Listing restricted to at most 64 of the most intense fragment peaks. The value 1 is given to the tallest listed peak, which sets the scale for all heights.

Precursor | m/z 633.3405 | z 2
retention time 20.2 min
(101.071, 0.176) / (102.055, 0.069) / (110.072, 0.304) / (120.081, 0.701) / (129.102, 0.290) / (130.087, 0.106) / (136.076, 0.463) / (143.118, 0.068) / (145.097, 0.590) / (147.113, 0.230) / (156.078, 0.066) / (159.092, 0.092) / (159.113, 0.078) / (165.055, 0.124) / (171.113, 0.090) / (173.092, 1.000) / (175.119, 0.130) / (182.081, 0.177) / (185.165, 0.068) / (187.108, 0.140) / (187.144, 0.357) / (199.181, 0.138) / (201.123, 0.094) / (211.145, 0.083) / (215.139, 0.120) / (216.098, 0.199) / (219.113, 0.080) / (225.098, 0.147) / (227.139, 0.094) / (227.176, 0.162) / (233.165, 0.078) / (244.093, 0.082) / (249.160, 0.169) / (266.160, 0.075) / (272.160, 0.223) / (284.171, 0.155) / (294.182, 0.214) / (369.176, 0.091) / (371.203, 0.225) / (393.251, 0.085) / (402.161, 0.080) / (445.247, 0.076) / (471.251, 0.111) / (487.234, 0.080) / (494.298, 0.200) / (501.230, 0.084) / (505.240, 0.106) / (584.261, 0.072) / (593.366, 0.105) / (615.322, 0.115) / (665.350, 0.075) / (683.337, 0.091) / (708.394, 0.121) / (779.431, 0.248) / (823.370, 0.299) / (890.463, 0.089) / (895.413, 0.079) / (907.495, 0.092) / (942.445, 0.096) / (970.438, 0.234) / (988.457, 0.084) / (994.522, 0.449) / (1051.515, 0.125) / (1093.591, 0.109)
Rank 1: TAVSQADVTVFK
Match probability: 0.99
Precursor mass error: +0.1 ppm; Backbone bonds with an ion: 10 of 11; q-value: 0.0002; Source protein: Elongation factor 1-beta (EFB1, P32471); Precursor neutral mass: 1264.666 Da; Cleavage: one end was not made by the enzyme; Stretches of unproven order: T1-A2
Marked peaks:
imm Q: 101.071
imm F: 120.081
y1-H2O: 129.102
y1-NH3: 130.087
internal AV-CO: 143.118
a2: 145.097
y1: 147.113
internal VS-CO: 159.113
internal AV: 171.113
b2: 173.092
internal VS: 187.108
internal VT: 201.123
internal SQ: 216.098
b3: 272.160
y2: 294.182
y3: 393.251
internal SQAD: 402.161
y8-H2O^2+: 445.247
y4: 494.298
y5: 593.366
y6: 708.394
y7: 779.431
y8-NH3: 890.463
y8: 907.495
y9: 994.522
y10: 1093.591

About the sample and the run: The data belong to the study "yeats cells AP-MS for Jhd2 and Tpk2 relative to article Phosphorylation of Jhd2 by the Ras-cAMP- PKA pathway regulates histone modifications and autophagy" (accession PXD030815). Sampled organism(s): Saccharomyces cerevisiae. Conditions of this sample: material: affinity-purified protein complexes from cell lysate; medium: YPD rich medium; time: grown to OD600 1.0; extract: anti-FLAG or IgG bead affinity purification, on-bead trypsin digest. Digestion protease: trypsin. Spectra were acquired by HCD fragmentation; the instrument was Q Exactive HF.